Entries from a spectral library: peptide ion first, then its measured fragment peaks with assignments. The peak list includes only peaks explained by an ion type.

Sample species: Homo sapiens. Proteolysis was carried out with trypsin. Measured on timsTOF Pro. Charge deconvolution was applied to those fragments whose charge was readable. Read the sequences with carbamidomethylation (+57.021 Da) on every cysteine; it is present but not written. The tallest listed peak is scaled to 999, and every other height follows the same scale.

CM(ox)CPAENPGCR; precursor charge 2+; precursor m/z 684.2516
308.078	95	b2
375.140	58	y3-NH3
440.110	84	a3
468.102	420	b3
489.225	779	y4
586.242	101	y5-NH3
603.268	105	y5
636.196	171	b5
652.256	191	prec-CH4SO^2
675.248	184	prec-H2O^2
732.307	92	y6
900.407	999	y8
1060.428	237	y9
1367.501	770	prec
Match probability: 99%

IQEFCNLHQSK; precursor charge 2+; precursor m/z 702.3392
362.208	242	y3
371.190	391	b3
422.148	170	int(FCN)
499.264	569	y4
517.249	212	y8^2
573.260	260	y9-NH3^2
581.763	111	y9^2
636.793	324	y10-H2O^2
645.799	540	y10^2
726.387	226	y6
868.402	130	y7-H2O
886.420	195	y7
887.422	197	b7-H2O
1033.482	475	y8
1144.506	141	y9-H2O
1162.535	999	y9
1239.556	131	b10-H2O
1273.566	825	y10-NH3
Match probability: 99%

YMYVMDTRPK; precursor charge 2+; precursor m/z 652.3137
267.113	395	a2
295.109	219	b2
394.181	60	int(MYV)
400.267	54	y3
458.174	175	b3
484.286	42	y4-NH3
501.312	289	y4
505.256	70	y8^2
598.338	44	y5-H2O
616.333	87	y5
747.384	999	y6
829.429	41	y7-NH3
846.453	514	y7
1009.518	664	y8
1060.467	73	b8
1140.566	104	y9
Match probability: 99%